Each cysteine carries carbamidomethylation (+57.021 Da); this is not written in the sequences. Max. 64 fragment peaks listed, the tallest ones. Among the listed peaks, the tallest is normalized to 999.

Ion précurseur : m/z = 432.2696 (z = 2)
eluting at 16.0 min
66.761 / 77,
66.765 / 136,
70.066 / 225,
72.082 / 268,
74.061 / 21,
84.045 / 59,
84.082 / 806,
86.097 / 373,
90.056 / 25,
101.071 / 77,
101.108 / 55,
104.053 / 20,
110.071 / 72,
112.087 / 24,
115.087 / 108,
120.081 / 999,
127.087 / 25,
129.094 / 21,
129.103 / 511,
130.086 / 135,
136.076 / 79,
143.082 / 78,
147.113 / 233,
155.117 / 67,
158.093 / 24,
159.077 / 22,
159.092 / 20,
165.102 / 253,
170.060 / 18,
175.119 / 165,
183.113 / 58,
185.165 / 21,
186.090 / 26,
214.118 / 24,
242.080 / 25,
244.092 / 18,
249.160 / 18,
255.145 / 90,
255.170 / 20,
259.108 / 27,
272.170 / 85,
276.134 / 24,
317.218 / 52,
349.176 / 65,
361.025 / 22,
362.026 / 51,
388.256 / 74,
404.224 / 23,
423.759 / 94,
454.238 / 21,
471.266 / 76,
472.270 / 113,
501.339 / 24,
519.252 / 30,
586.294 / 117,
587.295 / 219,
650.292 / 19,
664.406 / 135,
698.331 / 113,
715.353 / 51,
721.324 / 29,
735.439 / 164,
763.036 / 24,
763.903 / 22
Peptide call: KAYIAGLK
Conf.: almost certain
Chemical formula: C41H70N10O10; Monoisotopic mass: 862.5276 Da; Source protein: Uncharacterized protein (MXAN_0572, Q1DET2); Location: 133-140
Peak annotations:
- 84.082: imm(K-NH3)
- 86.097: imm(L/I)
- 101.108: a1
- 129.103: y1-H2O
- 130.086: y1-NH3
- 136.076: imm(Y)
- 147.113: y1
- 183.113: b2-NH3
- 317.218: y3
- 388.256: y4
- 423.759: prec-NH3^2
- 501.339: y5
- 664.406: y6
- 735.439: y7

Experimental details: In terms of species, the sample is from Myxococcus xanthus DK 1622. The sample: strain: DK1622 derivative. For digestion, trypsin was used. The instrument used was Q Exactive.